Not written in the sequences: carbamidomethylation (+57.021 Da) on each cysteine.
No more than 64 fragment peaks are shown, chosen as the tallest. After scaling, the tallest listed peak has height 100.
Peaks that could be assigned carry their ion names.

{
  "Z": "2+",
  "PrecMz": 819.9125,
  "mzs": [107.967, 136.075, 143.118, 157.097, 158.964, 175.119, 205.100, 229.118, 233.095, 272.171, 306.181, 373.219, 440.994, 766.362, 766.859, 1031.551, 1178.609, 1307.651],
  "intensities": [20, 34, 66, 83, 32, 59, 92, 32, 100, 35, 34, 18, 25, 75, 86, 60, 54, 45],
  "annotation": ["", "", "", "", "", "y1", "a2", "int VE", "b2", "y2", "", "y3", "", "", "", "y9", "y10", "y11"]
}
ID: TMVEFSQTQTLTPR - 0.99
Modifications: none
Chemical formula: C70H115N19O24S
Monoisotopic mass: 1637.8083 Da
Intensity explained: 52%
Bond coverage: 7 of 13
Protein match: Tetratricopeptide repeat protein 38 (Ttc38, D4ACL2)
Protein positions: 138-151

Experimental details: Material from Rattus norvegicus was analysed. Experimental condition: method: nanoLC-MS/MS, data-dependent acquisition, label-free. Digestion of the proteins employed trypsin.